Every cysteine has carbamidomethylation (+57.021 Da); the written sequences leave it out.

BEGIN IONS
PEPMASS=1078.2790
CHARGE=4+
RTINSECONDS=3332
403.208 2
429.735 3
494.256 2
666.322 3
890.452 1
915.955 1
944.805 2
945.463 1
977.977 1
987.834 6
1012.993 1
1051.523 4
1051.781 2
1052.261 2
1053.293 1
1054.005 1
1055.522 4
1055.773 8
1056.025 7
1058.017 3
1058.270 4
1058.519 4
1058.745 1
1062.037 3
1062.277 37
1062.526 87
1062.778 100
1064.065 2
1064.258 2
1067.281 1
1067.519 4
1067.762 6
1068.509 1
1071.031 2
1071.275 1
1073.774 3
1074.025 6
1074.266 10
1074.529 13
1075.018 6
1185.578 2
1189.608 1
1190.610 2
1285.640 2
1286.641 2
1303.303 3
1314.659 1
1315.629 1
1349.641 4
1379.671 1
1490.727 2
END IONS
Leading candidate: M(ox)VRPGYGLLACDESTGTVGTRLESIGLENTEENRQVWR (confidence 0.60); alternatively none of these (confidence 0.40)
Observed mass: 4309.087 Da
Ion assignments:
b3 403.208
y6^2 429.735
y7^2 494.256
y10^2 666.322
b8 890.452
y15^2 915.955
y25^3 944.805
y26^3 987.834
precursor-64^4 1062.277
precursor-64^4 iso1 1062.526
precursor-64^4 iso2 1062.778
precursor-18^4 1073.774
precursor-17^4 1074.025
y20-17^2 1185.578
y22-17^2 1285.640
y35^3 1303.303
b12 1349.641

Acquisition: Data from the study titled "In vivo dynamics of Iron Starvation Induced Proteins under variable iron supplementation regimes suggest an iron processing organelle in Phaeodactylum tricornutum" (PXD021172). The origin of the sample is Phaeodactylum tricornutum. Recorded for this sample: material: cells. Proteins were proteolysed with trypsin. The mass spectrometer was Q Exactive Plus.